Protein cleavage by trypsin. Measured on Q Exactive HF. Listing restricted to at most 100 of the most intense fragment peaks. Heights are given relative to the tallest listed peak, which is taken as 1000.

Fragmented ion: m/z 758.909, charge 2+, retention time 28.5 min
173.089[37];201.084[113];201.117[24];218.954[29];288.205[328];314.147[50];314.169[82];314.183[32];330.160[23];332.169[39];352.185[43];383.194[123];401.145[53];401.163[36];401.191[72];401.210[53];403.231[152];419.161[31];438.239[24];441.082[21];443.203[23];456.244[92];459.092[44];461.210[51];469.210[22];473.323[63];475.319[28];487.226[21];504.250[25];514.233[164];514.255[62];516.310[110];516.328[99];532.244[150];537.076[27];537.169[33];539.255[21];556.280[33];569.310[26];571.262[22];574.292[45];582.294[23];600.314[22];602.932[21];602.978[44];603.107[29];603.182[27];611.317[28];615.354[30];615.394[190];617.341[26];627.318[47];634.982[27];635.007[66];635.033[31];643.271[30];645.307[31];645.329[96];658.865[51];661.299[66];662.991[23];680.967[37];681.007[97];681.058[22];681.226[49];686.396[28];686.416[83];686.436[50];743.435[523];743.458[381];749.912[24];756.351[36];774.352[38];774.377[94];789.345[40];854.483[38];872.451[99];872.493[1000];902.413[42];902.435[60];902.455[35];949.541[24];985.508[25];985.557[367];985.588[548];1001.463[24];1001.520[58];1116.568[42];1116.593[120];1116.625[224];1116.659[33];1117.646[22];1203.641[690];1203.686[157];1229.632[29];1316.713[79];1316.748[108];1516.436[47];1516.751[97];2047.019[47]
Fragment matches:
201.084	b(2)
288.205	y(2)
314.169	b(3)
383.194	b(4)-H2O
401.210	b(4)
403.231	y(3)
461.210	internal EISM
504.250	a(5)
514.233	b(5)-H2O
516.310	y(4)
532.244	b(5)
615.394	y(5)
627.318	b(6)-H2O
645.329	b(6)
658.865	y(12)++
686.416	y(6)
743.435	y(7)
749.912	prec-H2O++
756.351	b(7)-H2O
774.377	b(7)
854.483	y(8)-H2O
872.493	y(8)
902.435	b(9)
985.557	y(9)
1116.593	y(10)
1203.641	y(11)
1229.632	b(12)
1316.713	y(12)
Shortlist: {"AEISMLEGAVLDIR": 0.99}
Modified residues: none
Matched intensity: 55%
Backbone bonds with an ion: 11 of 13
Taxon: Schistosoma japonicum